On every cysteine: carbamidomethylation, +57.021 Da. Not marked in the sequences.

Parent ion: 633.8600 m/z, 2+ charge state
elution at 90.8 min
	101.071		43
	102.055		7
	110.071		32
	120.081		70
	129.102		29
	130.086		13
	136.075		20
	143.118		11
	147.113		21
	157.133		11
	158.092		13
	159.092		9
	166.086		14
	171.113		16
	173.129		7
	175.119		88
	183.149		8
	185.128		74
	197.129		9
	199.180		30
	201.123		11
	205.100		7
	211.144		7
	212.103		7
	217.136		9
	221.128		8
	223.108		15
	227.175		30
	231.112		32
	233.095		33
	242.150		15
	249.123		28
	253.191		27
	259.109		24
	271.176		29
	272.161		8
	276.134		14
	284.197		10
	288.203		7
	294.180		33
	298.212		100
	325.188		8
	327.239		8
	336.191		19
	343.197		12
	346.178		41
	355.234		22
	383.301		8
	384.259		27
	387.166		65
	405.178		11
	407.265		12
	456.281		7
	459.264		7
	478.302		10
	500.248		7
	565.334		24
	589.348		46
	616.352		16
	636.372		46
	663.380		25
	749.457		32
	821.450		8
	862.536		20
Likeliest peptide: EFQLLASALFK [0.99]
Molecular formula: C61H95N13O16
Calculated monoisotopic mass: 1265.7020 Da
Mass error: +2.7 ppm
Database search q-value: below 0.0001
Organism: Homo sapiens
Neutral mass: 1265.705 Da
Ions assigned: Q immonium = 101.071, a1 = 102.055, F immonium = 120.081, y1-H2O = 129.102, y1-NH3 = 130.086, y1 = 147.113, a2 = 249.123, b2-H2O = 259.109, internal LAS = 272.161, y2 = 294.180, internal LLA = 298.212, internal LASA = 343.197, internal QLL = 355.234, b3-H2O = 387.166, b3 = 405.178, y3 = 407.265, y4 = 478.302, b4-H2O = 500.248, y5 = 565.334, y6 = 636.372, y7 = 749.457, y8 = 862.536

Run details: Source organism: Homo sapiens. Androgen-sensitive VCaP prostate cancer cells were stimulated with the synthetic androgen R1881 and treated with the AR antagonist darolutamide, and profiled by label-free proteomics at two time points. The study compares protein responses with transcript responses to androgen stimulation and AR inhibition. Recorded for this sample: strain: VCaP; material: prostate cancer cell line. Digestion was done with trypsin. Note that the data were acquired on Q Exactive Plus with HCD fragmentation.